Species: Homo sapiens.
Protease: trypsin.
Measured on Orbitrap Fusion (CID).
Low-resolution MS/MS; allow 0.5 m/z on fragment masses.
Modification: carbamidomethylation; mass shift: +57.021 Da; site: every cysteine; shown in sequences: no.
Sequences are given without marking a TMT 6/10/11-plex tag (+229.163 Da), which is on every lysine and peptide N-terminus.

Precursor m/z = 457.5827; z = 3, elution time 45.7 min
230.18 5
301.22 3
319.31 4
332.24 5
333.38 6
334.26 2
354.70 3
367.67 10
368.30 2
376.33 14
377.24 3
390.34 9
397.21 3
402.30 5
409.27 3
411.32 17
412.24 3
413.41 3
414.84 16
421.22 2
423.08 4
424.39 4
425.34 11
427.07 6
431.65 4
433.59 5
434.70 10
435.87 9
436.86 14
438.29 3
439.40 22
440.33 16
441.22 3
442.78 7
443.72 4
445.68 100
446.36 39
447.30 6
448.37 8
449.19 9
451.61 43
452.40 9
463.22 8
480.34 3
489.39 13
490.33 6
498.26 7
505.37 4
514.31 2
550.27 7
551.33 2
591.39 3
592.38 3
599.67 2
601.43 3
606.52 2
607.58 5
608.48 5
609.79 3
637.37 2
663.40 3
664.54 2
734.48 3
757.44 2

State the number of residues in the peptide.
A total of 10 residues.

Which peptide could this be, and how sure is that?
1) ASM[+15.9949]AGASSSK: 99%

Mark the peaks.
y1 376.33
y2 463.22
y3 550.27
y4 637.37
b1 301.22
b5 663.40
b6++ 367.67
b7++ 411.32
b8-H2O++ 445.68
b9-H2O++ 489.39
p-H2O+++ 451.61
y1 isotope 377.24
y3 isotope 551.33

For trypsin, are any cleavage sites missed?
Zero.

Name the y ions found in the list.
y1, y2, y3 and y4.

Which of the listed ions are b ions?
b1, b5, b6 and b7.

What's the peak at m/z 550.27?
What appears at m/z 550.27 is y3, namely the last 3 residues (SSK), charge 1+.